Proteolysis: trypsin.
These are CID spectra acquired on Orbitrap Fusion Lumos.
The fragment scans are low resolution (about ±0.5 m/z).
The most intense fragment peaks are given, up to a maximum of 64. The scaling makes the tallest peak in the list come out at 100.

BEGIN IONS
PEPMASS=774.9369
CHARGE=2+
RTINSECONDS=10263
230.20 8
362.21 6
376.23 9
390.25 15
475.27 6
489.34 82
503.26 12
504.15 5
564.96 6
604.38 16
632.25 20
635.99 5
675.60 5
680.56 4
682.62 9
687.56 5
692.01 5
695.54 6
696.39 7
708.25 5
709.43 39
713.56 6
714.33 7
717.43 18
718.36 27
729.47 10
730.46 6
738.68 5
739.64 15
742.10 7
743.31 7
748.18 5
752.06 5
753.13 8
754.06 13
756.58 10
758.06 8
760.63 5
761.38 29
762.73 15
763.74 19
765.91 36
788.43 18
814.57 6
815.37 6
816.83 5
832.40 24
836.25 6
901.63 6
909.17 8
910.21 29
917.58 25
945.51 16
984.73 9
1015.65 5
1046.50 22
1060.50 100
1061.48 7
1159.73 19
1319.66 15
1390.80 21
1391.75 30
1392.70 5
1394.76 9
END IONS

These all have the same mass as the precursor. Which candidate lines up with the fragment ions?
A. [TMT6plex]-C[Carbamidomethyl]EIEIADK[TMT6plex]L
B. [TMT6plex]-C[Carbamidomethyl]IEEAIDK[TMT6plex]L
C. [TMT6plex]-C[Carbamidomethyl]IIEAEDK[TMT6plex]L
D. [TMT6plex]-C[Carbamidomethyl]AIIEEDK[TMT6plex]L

B
b and y ions with a match: 12 for A, 15 for B, 10 for C and 9 for D.

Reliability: high
Marked peaks: 1060.50 b7; 489.34 y2; 709.43 b8++; 765.91 precursor-H2O++; 761.38 b4; 917.58 y6; 832.40 b5; 1046.50 y7; 632.25 b3; 1159.73 y8; 788.43 y5; 717.43 y4; 945.51 b6; 604.38 y3; 390.25 b1; 503.26 b2; 1061.48 b7 13C; 475.27 a2; 362.21 a1; 815.37 b5-NH3; 504.15 b2 13C